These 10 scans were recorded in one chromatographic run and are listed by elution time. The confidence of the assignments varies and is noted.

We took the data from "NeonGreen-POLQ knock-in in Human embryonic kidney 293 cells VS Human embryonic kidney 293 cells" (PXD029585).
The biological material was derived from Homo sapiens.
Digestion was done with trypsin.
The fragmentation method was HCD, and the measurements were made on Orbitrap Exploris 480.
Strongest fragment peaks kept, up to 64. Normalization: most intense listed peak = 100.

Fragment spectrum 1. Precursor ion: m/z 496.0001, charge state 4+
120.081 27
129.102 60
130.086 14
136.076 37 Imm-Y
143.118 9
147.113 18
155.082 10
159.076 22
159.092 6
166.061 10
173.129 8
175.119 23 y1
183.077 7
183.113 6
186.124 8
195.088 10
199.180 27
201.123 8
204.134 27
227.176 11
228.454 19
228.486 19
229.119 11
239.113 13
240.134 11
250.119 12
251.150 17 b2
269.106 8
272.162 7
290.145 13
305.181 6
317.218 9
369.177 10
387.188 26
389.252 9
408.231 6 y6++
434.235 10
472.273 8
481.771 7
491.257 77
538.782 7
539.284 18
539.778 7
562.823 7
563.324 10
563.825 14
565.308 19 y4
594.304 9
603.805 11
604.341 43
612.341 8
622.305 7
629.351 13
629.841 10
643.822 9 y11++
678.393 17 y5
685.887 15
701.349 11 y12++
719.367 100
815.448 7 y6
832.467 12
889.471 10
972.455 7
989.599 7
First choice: LHETVDAT[-18.0106]SETHIYQVR
Estimated probability: 10%
Other candidates: LHETVDATSET[-18.0106]HIYQVR, 10%; LHETVDATS[-18.0106]ETHIYQVR, 10%; LHETVDATSE[-18.0106]THIYQVR, 5%
Measured neutral mass: 1979.971 Da

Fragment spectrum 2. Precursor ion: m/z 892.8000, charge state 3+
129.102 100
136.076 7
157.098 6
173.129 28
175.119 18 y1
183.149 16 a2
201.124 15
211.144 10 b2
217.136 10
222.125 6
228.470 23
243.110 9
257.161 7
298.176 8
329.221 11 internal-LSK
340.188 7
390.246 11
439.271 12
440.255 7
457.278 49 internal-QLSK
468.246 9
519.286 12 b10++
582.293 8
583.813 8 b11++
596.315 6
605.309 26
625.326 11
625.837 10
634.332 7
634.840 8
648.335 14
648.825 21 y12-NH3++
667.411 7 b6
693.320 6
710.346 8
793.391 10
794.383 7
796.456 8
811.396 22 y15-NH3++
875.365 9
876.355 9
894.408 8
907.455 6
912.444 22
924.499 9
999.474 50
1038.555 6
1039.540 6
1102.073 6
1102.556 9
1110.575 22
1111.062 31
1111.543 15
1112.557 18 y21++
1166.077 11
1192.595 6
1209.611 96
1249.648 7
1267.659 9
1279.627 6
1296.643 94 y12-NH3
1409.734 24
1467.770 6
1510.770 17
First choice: LPQLSKGSPEEPVVGCPLGQRQPCR picked at isotope +1
Estimated probability: 65%
Measured neutral mass: 2675.378 Da (M+1 peak)

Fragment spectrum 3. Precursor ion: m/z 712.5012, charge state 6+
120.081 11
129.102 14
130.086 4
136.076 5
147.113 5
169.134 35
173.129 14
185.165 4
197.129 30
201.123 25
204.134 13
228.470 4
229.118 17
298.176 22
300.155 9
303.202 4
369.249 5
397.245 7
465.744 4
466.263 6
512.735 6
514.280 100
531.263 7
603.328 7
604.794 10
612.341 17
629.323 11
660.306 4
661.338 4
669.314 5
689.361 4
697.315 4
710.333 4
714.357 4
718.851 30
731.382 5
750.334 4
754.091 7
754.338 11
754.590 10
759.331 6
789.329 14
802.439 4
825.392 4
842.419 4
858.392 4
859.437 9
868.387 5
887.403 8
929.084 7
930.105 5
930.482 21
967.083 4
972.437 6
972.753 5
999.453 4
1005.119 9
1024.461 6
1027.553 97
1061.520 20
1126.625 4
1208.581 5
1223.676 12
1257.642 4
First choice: not identified
Measured neutral mass: 4268.964 Da

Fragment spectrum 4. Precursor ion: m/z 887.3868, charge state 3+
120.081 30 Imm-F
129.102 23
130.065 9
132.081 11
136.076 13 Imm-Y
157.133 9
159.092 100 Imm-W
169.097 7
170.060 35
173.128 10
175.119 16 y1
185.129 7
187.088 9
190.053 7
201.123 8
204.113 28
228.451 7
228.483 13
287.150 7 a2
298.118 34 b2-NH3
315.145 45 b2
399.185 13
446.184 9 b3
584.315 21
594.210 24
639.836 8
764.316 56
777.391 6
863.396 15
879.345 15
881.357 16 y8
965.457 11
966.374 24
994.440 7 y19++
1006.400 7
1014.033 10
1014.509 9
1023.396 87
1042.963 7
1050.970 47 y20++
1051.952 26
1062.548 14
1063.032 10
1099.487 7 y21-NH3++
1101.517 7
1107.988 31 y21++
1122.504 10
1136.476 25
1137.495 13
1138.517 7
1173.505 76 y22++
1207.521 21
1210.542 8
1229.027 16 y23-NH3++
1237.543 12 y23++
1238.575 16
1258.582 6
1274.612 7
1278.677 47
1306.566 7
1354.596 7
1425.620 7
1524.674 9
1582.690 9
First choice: WQMNP[+15.9949]YDRGS[-18.0106]AFAIGSDGLCCQSR
Estimated probability: 35%
Measured neutral mass: 2659.139 Da

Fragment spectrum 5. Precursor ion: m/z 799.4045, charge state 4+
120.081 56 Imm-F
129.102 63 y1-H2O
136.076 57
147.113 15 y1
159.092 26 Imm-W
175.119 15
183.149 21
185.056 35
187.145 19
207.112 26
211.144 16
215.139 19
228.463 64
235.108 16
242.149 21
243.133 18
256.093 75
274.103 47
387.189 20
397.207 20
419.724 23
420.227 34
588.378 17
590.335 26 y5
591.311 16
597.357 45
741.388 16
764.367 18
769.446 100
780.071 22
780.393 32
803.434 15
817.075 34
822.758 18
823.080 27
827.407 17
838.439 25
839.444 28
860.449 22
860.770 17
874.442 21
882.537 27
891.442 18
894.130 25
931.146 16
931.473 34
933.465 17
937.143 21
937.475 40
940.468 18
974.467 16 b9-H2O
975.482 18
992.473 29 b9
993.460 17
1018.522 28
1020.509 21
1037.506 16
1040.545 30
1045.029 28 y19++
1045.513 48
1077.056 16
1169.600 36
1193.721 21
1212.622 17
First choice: KIGEDFSNTIPISSLTWELEGGNDPMSKK picked at isotope +1
Estimated probability: 40%
Other candidates: KIGEDFSNTIPISSLTWELEGGN[+0.9840]DPMSKK, 5%
Measured neutral mass: 3193.589 Da (M+1 peak)

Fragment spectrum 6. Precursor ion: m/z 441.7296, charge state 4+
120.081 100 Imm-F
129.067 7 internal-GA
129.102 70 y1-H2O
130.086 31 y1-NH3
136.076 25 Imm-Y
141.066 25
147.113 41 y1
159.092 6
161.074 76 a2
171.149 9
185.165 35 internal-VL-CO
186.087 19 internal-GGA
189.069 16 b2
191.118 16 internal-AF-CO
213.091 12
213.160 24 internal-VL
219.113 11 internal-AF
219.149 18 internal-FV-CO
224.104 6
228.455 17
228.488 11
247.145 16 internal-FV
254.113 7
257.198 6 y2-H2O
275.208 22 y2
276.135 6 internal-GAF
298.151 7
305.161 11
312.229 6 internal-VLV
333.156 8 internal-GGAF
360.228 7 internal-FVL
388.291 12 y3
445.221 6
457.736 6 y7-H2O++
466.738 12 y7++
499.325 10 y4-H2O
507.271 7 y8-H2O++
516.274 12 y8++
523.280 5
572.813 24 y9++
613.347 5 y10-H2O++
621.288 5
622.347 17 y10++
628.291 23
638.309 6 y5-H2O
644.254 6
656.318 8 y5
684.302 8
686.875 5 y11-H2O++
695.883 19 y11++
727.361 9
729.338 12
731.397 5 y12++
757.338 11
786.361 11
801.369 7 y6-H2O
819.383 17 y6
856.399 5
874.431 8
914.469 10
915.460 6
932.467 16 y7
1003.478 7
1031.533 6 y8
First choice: GMGGAFVLVLYDEIKK + an aluminium ion in place of three protons (+23.958 Da) (site open)
Estimated probability: 45%
Other candidates: GMGGAFVLVLYDELKK + an aluminium ion in place of three protons (+23.958 Da) (site open), 45%
Measured neutral mass: 1762.889 Da

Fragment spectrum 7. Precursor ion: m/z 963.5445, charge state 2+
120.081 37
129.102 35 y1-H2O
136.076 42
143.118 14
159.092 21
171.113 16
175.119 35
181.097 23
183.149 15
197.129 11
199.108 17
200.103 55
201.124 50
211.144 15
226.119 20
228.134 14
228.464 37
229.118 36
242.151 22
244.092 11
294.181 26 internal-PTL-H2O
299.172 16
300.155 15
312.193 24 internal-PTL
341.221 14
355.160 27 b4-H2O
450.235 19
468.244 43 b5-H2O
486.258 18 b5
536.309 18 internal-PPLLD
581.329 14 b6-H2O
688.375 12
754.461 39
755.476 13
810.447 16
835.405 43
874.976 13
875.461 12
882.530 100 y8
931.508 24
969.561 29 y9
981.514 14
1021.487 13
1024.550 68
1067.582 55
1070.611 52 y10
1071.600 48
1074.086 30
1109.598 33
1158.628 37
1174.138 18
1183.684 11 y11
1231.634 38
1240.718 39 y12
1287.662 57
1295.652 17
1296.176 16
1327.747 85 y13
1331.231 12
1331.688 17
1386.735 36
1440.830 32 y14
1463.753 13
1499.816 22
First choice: SSPTLISGITSPPLLDSIK
Estimated probability: 90%
Matched intensity: 30%; Measured neutral mass: 1925.074 Da; Termini: one end was not made by the enzyme

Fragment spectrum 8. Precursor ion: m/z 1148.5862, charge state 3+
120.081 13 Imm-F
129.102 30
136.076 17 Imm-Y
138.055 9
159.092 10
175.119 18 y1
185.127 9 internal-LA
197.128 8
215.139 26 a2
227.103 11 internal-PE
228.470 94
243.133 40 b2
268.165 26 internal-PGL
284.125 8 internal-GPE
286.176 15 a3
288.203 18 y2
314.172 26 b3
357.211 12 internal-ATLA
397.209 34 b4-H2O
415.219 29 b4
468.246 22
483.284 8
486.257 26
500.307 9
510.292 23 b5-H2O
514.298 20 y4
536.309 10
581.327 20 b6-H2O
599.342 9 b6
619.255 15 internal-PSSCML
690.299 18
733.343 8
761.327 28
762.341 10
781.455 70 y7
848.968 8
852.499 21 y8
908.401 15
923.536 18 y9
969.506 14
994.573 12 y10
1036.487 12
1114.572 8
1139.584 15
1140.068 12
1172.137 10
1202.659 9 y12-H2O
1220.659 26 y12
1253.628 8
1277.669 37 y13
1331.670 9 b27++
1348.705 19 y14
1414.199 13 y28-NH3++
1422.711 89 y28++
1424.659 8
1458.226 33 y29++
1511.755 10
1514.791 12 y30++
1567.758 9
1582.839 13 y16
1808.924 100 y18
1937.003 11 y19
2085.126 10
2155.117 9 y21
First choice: LEATLAPSSCMLAAFKPEAYAGPEAAAPGLPELR picked at isotope +1
Estimated probability: 99%
Matched intensity: 67%; Measured neutral mass: 3442.737 Da (M+1 peak)

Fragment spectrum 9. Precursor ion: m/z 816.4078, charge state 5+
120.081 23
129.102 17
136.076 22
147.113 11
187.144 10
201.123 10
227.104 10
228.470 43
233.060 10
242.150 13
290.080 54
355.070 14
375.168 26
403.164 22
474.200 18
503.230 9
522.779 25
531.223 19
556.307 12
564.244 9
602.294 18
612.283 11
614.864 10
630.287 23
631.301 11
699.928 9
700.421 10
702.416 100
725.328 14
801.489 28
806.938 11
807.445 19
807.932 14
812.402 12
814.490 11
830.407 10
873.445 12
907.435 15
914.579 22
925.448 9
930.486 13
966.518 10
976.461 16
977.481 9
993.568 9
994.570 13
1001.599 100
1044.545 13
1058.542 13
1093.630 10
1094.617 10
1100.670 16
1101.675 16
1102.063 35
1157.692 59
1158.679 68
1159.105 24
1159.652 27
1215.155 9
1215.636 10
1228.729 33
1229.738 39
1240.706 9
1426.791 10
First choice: unidentified
Measured neutral mass: 4077.003 Da

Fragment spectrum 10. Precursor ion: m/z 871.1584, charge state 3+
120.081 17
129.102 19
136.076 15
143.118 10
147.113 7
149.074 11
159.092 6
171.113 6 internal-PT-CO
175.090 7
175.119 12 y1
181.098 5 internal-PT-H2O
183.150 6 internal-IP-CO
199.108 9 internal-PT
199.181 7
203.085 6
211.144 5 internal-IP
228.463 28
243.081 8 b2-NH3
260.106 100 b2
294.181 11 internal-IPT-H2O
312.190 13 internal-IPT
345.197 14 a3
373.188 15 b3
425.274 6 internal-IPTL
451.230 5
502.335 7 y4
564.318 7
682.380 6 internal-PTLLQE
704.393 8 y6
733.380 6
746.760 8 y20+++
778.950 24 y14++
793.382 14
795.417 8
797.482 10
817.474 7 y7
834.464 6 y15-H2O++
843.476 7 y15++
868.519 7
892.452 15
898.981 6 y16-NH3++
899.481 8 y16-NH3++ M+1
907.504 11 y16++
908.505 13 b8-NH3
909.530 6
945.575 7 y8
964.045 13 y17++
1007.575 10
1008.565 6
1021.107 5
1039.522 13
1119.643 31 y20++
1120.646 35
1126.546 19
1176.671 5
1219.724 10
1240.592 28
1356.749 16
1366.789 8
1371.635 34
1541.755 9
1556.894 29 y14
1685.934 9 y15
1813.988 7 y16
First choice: MQIPTLLQEPLSNSLKISDIITR picked at isotope +1
Estimated probability: 99%
Matched intensity: 50%; Measured neutral mass: 2610.453 Da (M+1 peak)